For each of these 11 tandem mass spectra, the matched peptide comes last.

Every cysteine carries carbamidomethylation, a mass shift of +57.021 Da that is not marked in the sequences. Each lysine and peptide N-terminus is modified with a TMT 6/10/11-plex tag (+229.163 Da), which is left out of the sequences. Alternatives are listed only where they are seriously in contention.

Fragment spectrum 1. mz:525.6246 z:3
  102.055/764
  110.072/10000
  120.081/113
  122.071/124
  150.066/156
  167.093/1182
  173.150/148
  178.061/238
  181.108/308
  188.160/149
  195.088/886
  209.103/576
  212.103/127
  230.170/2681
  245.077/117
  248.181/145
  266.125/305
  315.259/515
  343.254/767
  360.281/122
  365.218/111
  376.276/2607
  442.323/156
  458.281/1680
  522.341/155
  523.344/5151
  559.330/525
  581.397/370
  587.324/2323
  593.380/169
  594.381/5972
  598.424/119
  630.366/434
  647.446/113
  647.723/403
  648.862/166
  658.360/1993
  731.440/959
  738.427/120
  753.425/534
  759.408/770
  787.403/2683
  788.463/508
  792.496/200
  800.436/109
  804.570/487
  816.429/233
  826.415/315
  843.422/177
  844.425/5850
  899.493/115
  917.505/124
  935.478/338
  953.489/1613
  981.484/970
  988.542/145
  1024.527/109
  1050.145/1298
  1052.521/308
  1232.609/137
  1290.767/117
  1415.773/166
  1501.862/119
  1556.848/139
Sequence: IDEAEGHAFK
Conf.: firm, 99%
Molecular formula: C65[13C]8H113N15[15N]2O21 | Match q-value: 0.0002 | Protein: tRNA uridine(34) hydroxylase (trhO, P67326) | Order taken from the database: none
Annotated peaks: 110.072 [imm. H], 594.381 [y_3], 844.425 [b_6], 523.344 [y_2], 787.403 [b_5], 230.170 [cleaved tag], 376.276 [y_1], 587.324 [b_3], 658.360 [b_4], 458.281 [b_2], 953.489 [a_7], 167.093 [internal GH-CO], 981.484 [b_7], 731.440 [y_4], 195.088 [internal GH], 759.408 [a_5], 343.254 [b_1], 102.055 [imm. E], 209.103 [internal HA], 559.330 [a_3], 315.259 [a_1], 788.463 [y_5], 630.366 [a_4], 826.415 [b_6-H2O], 181.108 [internal HA-CO], 1052.521 [b_8], 266.125 [internal GHA], 816.429 [a_6], 988.542 [y_7], 1232.609 [y_9], 917.505 [y_6], 245.077 [internal DE], 899.493 [y_6-H2O], 120.081 [imm. F], 1024.527 [a_8]

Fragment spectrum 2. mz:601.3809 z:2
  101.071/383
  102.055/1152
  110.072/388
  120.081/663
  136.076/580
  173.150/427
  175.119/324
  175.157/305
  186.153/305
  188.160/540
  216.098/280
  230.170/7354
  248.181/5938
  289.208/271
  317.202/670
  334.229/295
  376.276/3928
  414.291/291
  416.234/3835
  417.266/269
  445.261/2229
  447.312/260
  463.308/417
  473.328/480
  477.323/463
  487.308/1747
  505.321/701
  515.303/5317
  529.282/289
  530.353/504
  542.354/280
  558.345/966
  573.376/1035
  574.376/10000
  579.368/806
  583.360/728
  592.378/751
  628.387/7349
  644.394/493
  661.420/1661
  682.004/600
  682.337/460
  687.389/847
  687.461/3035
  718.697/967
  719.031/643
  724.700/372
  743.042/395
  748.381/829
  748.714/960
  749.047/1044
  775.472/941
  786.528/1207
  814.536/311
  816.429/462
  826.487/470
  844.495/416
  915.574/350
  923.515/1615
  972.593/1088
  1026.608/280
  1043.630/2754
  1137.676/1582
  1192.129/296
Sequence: GEVLPTK
Conf.: firm, 99%
Molecular formula: C49[13C]8H98N10[15N]2O15 | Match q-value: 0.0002 | Protein: Small ribosomal subunit protein uS3 (rpsC, P66552) | Order taken from the database: none
Annotated peaks: 574.376 [y_3], 230.170 [cleaved tag], 628.387 [b_4], 515.303 [b_3], 376.276 [y_1], 416.234 [b_2], 687.461 [y_4], 487.308 [a_3], 786.528 [y_5], 102.055 [imm. E], 592.378 [prec-H2O^2], 826.487 [b_6], 477.323 [y_2], 915.574 [y_6]

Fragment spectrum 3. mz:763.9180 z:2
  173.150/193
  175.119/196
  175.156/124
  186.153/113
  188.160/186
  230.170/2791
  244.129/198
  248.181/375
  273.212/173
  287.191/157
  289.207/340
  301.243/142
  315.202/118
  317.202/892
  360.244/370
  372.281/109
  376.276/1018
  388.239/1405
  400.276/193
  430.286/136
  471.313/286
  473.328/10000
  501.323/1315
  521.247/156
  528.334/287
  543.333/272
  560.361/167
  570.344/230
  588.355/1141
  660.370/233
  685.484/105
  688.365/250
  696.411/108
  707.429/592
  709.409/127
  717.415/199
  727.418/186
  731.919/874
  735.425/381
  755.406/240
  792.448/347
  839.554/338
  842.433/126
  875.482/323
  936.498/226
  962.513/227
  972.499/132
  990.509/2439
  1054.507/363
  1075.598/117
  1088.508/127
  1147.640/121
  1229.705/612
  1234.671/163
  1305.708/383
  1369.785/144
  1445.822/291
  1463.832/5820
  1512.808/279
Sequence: SALSFGM(+15.99)DPK
Conf.: firm, 99%
Molecular formula: C62[13C]8H113N13[15N]2O20S | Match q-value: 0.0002 | Protein: Phosphate acetyltransferase (pta, P65862) | Order taken from the database: M7-D8
Annotated peaks: 473.328 [y_2], 230.170 [cleaved tag], 990.509 [b_8-CH4SO], 388.239 [b_2], 501.323 [b_3], 588.355 [b_4], 376.276 [y_1], 317.202 [b_1], 731.919 [prec-CH4SO^2], 707.429 [a_5], 735.425 [b_5], 360.244 [a_2], 1054.507 [b_8], 792.448 [b_6], 289.207 [a_1], 875.482 [y_6-CH4SO], 755.406 [prec-NH3^2], 570.344 [b_4-H2O], 962.513 [y_7-CH4SO], 717.415 [b_5-H2O], 560.361 [a_4], 1075.598 [y_8-CH4SO]

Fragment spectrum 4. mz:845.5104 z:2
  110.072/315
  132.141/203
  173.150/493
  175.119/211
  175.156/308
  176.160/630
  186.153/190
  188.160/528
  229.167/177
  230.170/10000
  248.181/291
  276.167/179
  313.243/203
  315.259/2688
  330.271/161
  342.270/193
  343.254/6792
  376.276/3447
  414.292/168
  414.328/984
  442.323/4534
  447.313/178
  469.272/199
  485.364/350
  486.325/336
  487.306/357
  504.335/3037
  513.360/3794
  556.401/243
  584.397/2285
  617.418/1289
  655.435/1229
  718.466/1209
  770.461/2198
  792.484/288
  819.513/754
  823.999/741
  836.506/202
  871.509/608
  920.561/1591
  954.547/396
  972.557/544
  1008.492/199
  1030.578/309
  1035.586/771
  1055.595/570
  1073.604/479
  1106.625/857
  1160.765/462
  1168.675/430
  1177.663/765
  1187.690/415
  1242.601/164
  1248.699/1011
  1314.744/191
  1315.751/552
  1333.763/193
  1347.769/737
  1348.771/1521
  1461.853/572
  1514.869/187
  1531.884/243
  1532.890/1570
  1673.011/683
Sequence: LVAAADTTTIQK
Conf.: firm, 99%
Molecular formula: C69[13C]8H134N16[15N]2O23 | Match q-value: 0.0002 | Order taken from the database: none
Annotated peaks: 230.170 [cleaved tag], 343.254 [b_1], 442.323 [b_2], 513.360 [b_3], 376.276 [y_1], 504.335 [y_2], 315.259 [a_1], 584.397 [b_4], 770.461 [b_6], 920.561 [y_6], 617.418 [y_3], 655.435 [b_5], 718.466 [y_4], 1248.699 [y_10], 414.328 [a_2], 1106.625 [y_8], 1035.586 [y_7], 1177.663 [y_9], 819.513 [y_5], 1347.769 [y_11], 871.509 [b_7], 1055.595 [b_9-H2O], 972.557 [b_8], 1073.604 [b_9], 1168.675 [b_10-H2O], 954.547 [b_8-H2O], 487.306 [y_2-NH3], 485.364 [a_3], 486.325 [y_2-H2O], 556.401 [a_4], 836.506 [prec-H2O^2], 1314.744 [b_11]

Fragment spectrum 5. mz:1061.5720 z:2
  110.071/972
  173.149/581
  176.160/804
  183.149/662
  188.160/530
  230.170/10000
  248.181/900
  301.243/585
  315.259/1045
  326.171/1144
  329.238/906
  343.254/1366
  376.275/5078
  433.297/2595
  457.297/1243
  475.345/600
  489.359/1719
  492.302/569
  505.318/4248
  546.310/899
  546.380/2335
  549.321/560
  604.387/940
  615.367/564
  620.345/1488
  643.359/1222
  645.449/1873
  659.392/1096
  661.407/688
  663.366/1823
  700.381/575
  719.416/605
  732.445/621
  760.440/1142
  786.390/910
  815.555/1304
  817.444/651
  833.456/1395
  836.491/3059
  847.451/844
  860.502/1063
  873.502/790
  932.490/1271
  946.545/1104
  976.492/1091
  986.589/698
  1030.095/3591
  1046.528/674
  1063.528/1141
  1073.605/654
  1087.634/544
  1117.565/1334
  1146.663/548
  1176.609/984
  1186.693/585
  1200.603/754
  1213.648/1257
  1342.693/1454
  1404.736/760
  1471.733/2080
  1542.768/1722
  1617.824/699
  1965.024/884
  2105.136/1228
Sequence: LNGEGFESLINVDEK
Conf.: firm, 99%
Molecular formula: C88[13C]8H154N20[15N]2O31 | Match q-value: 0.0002 | Protein: PTS system glucoside-specific EIICBA component (glcB, Q99R97) | Order taken from the database: G3-E4
Annotated peaks: 230.170 [cleaved tag], 376.275 [y_1], 505.318 [y_2], 620.345 [y_3], 833.456 [y_5], 343.254 [b_1], 457.297 [b_2], 643.359 [b_4], 1063.528 [b_8], 946.545 [y_6], 976.492 [b_7], 315.259 [a_1], 1176.609 [b_9], 847.451 [b_6], 1617.824 [b_13], 719.416 [y_4], 700.381 [b_5], 615.367 [a_4], 1146.663 [y_8]

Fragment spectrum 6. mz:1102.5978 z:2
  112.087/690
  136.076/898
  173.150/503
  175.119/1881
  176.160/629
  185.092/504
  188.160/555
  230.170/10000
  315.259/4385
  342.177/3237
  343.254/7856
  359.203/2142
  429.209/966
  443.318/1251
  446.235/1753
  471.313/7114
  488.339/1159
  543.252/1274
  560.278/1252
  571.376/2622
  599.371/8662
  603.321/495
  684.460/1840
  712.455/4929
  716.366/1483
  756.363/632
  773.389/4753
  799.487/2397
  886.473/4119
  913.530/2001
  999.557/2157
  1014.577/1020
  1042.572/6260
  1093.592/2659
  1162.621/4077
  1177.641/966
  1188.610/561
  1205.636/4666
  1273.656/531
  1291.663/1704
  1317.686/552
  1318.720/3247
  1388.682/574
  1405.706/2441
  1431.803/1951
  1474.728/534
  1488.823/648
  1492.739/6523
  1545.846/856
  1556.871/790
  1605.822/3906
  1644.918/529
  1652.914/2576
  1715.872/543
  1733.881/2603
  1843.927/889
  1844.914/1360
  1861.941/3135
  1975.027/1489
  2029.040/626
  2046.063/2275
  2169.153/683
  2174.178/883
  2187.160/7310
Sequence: LQQLSNEYILGGVNSPSR
Conf.: firm, 99%
Molecular formula: C93[13C]4H159N26[15N]O31 | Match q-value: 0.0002 | Protein: Glutamate-1-semialdehyde 2,1-aminomutase 2 (hemL2, Q99T15) | Order taken from the database: P16-S17
Annotated peaks: 230.170 [cleaved tag], 599.371 [b_3], 343.254 [b_1], 471.313 [b_2], 1492.739 [y_14], 1042.572 [b_7], 712.455 [b_4], 773.389 [y_8], 1205.636 [b_8], 315.259 [a_1], 886.473 [y_9], 1162.621 [y_11], 1605.822 [y_15], 1318.720 [b_9], 342.177 [y_3-NH3], 1861.941 [y_17], 1093.592 [prec-H2O^2], 571.376 [a_3], 1733.881 [y_16], 1405.706 [y_13], 799.487 [b_5], 999.557 [y_10], 359.203 [y_3], 913.530 [b_6], 1431.803 [b_10], 175.119 [y_1], 684.460 [a_4], 446.235 [y_4], 1291.663 [y_12], 716.366 [y_7], 1844.914 [y_17-NH3], 543.252 [y_5-NH3], 560.278 [y_5], 443.318 [a_2], 1014.577 [a_7], 1177.641 [a_8], 429.209 [y_4-NH3], 136.076 [imm. Y], 1843.927 [y_17-H2O], 1545.846 [b_12], 112.087 [imm. R-NH3], 1488.823 [b_11], 756.363 [y_8-NH3], 1388.682 [y_13-NH3], 1188.610 [b_8-NH3], 1715.872 [y_16-H2O], 1474.728 [y_14-H2O], 1273.656 [y_12-H2O], 1644.918 [b_13], 185.092 [internal SP]

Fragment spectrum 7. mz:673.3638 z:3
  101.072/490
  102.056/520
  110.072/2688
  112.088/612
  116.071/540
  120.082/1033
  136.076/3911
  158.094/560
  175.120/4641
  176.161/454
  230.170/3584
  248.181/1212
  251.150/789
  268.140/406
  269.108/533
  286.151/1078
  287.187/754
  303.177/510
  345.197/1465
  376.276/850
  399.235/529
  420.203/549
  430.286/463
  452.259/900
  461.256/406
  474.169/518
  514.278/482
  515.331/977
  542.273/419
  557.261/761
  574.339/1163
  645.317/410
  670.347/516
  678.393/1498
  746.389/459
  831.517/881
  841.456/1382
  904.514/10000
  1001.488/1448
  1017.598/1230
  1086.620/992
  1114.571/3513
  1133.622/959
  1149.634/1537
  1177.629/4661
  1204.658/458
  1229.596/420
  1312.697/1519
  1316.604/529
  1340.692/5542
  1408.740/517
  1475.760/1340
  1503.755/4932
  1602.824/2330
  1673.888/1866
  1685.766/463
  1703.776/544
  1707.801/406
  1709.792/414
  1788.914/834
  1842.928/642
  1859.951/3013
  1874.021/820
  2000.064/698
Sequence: DKSDLCYYVIQR
Conf.: firm, 99%
Molecular formula: C84[13C]8H146N20[15N]2O26S | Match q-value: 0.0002 | Protein: HTH-type transcriptional regulator SAV2578 (SAV2578, Q99R60) | Order taken from the database: K2-S3
Annotated peaks: 904.514 [b_4], 1340.692 [b_7], 1503.755 [b_8], 1177.629 [b_6], 175.120 [y_1], 136.076 [imm. Y], 230.170 [cleaved tag], 1114.571 [y_8], 1602.824 [b_9], 1673.888 [y_11], 1149.634 [a_6], 1312.697 [a_7], 678.393 [y_5], 345.197 [b_1], 1001.488 [y_7], 841.456 [y_6], 1475.760 [a_8], 1017.598 [b_5], 286.151 [y_2-NH3], 515.331 [y_4], 112.088 [imm. R-NH3], 158.094 [y_1-NH3], 399.235 [y_3-NH3], 303.177 [y_2], 101.072 [imm. Q], 1229.596 [y_9]

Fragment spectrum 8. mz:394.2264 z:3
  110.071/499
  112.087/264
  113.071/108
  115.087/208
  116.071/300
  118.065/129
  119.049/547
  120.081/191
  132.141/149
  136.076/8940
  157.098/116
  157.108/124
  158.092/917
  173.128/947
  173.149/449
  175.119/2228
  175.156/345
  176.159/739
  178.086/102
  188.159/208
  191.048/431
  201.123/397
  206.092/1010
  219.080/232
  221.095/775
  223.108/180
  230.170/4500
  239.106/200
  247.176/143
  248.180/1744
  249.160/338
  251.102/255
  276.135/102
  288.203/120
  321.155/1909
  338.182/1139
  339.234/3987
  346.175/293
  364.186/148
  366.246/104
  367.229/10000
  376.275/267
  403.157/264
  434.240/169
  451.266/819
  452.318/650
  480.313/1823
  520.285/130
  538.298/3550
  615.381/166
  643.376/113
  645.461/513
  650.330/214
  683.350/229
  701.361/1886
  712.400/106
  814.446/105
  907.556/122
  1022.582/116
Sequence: HIYSIYR
Conf.: firm, 99%
Molecular formula: C53[13C]4H86N13[15N]O13 | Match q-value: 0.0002 | Order taken from the database: none
Annotated peaks: 367.229 [b_1], 136.076 [imm. Y], 230.170 [cleaved tag], 339.234 [a_1], 538.298 [y_4], 175.119 [y_1], 321.155 [y_2-NH3], 701.361 [y_5], 480.313 [b_2], 338.182 [y_2], 173.128 [internal SI-CO], 158.092 [y_1-NH3], 451.266 [y_3], 452.318 [a_2], 110.071 [imm. H], 201.123 [internal SI], 346.175 [internal IYS-H2O], 112.087 [imm. R-NH3], 251.102 [internal YS], 683.350 [y_5-H2O], 223.108 [internal YS-CO], 434.240 [y_3-NH3], 615.381 [a_3], 364.186 [internal IYS], 520.285 [y_4-H2O], 157.108 [y_1-H2O], 643.376 [b_3], 712.400 [b_4-H2O], 814.446 [y_6]

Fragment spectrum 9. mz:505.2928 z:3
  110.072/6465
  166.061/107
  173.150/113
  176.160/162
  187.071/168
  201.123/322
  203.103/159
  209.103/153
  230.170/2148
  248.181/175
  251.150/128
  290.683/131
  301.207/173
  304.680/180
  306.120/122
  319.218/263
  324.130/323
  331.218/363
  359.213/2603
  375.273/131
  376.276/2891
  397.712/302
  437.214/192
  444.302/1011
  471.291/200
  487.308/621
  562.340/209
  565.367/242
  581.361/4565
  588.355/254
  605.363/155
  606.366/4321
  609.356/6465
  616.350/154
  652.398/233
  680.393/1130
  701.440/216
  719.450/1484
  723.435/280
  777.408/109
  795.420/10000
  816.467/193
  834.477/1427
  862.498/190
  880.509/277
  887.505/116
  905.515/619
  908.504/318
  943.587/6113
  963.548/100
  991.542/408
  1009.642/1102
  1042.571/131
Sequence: EIHADLTEK
Conf.: firm, 99%
Molecular formula: C61[13C]8H114N14[15N]2O21 | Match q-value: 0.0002 | Order taken from the database: T7-E8
Annotated peaks: 795.420 [b_5], 110.072 [imm. H], 609.356 [b_3], 581.361 [a_3], 606.366 [y_3], 376.276 [y_1], 359.213 [b_1], 230.170 [cleaved tag], 719.450 [y_4], 834.477 [y_5], 680.393 [b_4], 444.302 [a_2], 487.308 [y_2-H2O], 905.515 [y_6], 991.542 [b_7-H2O], 331.218 [a_1], 324.130 [internal HAD], 908.504 [b_6], 880.509 [a_6], 588.355 [y_3-H2O], 652.398 [a_4], 701.440 [y_4-H2O], 816.467 [y_5-H2O], 437.214 [internal IHAD], 187.071 [internal AD], 209.103 [internal HA], 1042.571 [y_7], 251.150 [internal IH], 887.505 [y_6-H2O], 777.408 [b_5-H2O]

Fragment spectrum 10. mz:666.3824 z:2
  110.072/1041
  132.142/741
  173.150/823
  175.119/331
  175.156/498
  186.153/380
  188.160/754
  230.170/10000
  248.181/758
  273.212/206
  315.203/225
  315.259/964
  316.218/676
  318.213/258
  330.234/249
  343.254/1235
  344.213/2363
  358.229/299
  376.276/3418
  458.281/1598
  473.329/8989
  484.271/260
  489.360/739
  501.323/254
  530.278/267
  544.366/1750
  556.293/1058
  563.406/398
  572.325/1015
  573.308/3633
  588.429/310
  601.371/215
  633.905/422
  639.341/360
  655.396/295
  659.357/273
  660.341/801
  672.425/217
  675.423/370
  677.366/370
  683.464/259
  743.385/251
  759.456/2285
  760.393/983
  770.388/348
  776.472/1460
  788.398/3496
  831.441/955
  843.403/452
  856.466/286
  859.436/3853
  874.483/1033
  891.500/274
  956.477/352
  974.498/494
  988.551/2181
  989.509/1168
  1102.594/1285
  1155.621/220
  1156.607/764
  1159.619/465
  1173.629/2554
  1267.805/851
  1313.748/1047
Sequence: NPDTGELK
Conf.: firm, 99%
Molecular formula: C52[13C]8H100N12[15N]2O19 | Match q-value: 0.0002 | Order taken from the database: G5-E6
Annotated peaks: 230.170 [cleaved tag], 376.276 [y_1], 344.213 [b_1], 988.551 [y_7], 776.472 [y_5], 556.293 [b_3], 489.360 [y_2], 316.218 [a_1], 843.403 [b_6], 675.423 [y_4], 891.500 [y_6], 601.371 [y_3-NH3]

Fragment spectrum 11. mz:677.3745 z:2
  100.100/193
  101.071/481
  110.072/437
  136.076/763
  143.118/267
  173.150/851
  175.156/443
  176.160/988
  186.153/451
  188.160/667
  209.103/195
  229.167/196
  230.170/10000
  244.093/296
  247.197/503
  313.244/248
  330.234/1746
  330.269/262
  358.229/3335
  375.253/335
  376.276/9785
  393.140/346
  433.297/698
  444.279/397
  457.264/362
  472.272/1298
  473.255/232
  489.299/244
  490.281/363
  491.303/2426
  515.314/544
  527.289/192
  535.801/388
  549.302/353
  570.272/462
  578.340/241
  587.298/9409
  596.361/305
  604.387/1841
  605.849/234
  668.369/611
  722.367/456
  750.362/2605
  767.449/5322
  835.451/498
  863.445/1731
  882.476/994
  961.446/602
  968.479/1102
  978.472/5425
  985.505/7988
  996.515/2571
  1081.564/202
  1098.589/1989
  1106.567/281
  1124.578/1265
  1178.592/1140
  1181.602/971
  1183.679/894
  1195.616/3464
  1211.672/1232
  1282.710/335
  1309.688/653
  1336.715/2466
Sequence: QNDYLDK
Conf.: firm, 99%
Molecular formula: C54[13C]8H98N12[15N]2O19 | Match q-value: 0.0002 | Protein: Protein translocase subunit SecA 1 (secA1, Q99VM2) | Order taken from the database: none
Annotated peaks: 230.170 [cleaved tag], 376.276 [y_1], 587.298 [b_3], 978.472 [b_6], 767.449 [y_4], 358.229 [b_1], 750.362 [b_4], 996.515 [y_6], 491.303 [y_2], 604.387 [y_3], 330.234 [a_1], 863.445 [b_5], 472.272 [b_2], 882.476 [y_5], 136.076 [imm. Y], 668.369 [prec-H2O^2], 961.446 [b_6-NH3], 835.451 [a_5], 101.071 [imm. Q], 570.272 [b_3-NH3], 722.367 [a_4], 444.279 [a_2], 393.140 [internal NDY]

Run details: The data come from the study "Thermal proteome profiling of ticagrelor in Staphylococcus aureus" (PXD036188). Origin (species): Staphylococcus aureus. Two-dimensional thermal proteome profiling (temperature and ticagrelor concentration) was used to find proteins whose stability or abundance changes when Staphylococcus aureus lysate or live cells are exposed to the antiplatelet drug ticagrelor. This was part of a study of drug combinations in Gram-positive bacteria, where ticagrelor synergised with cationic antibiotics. Proteins were proteolysed with trypsin. Measurements were performed with Q Exactive as the instrument.